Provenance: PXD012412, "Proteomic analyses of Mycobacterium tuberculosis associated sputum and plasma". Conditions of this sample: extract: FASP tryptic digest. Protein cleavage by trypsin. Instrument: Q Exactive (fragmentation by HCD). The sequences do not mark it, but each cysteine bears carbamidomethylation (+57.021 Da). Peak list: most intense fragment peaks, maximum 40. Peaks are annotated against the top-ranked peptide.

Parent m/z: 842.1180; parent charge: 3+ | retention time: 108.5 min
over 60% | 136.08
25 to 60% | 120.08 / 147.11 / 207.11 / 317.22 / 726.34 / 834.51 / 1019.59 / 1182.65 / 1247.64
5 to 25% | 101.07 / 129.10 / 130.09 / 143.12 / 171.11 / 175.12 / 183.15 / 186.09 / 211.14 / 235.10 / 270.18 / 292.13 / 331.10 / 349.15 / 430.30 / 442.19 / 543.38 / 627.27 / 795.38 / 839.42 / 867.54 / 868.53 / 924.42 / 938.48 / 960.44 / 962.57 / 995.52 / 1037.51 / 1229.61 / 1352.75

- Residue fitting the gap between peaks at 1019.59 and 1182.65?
  Delta = 163.06; match: tyrosine (Y) (residue mass 163.06).

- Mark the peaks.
  136.08: imm Y
1019.59: y9
207.11: a2
317.22: y3
1182.65: y10
147.11: y1
834.51: y7
627.27: internal PSQEGQ
143.12: internal GI-CO
129.10: y1-H2O
430.30: y4
960.44: b9
235.10: b2
1352.75: y12
130.09: y1-NH3
543.38: y5
101.07: imm Q
442.19: internal PSQE
349.15: internal YGQ
186.09: internal GQ
1229.61: b12
292.13: internal QY
270.18: internal LVG
171.11: internal GI

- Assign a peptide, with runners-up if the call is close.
  1. AYPSQEGQVLVGIYGQYQLLGIK - 99%

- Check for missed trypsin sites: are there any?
  Zero.

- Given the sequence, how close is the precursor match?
  Expected m/z 842.1197; deviation -2.0 ppm.

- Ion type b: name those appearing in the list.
  b2, b9 and b12.

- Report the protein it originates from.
  Pancreatic adenocarcinoma up-regulated factor (ZG16B, Q96DA0, Homo sapiens), residues 119 to 141.